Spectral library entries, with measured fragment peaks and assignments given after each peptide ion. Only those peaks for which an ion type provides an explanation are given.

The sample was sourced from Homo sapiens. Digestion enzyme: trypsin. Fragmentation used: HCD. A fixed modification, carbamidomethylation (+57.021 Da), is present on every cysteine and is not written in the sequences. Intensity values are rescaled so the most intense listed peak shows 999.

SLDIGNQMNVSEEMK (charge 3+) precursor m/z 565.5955
[129.102, 39] y1-H2O+;[130.086, 27] y1-NH3+;[147.113, 65] y1+;[172.072, 65] int(GN);[173.128, 999] a2+;[186.124, 57] int(NV-CO);[201.123, 612] b2+;[214.118, 41] int(NV);[217.082, 53] int(SE);[229.118, 110] int(LD)
[243.108, 39] int(NQ);[246.091, 36] int(MN);[278.153, 160] y2+;[286.140, 29] int(DIG);[298.139, 26] b3-H2O+;[300.130, 80] int(GNQ);[316.150, 423] b3+;[346.124, 120] int(SEE);[389.185, 71] y3-H2O+;[400.183, 35] int(DIGN)
[401.239, 72] a4+;[407.196, 68] y3+;[411.222, 24] b4-H2O+;[413.214, 37] int(IGNQ);[429.235, 81] b4+;[468.245, 23] b5-H2O+;[486.256, 60] b5+;[518.229, 30] y4-H2O+;[536.239, 83] y4+;[539.238, 33] y9-H2O++
[583.271, 30] b6-NH3+;[600.299, 49] b6+;[623.270, 471] y5+;[710.347, 37] b7-H2O+;[711.330, 76] b7-NH3+;[722.339, 205] y6+;[728.357, 153] b7+;[819.356, 77] y7-NH3+;[836.382, 424] y7+;[859.398, 22] b8+
[950.397, 30] y8-NH3+;[967.423, 136] y8+;[1078.455, 27] y9-NH3+;[1249.522, 26] y11-NH3+;[1266.546, 41] y11+
Chance of being right: 0.99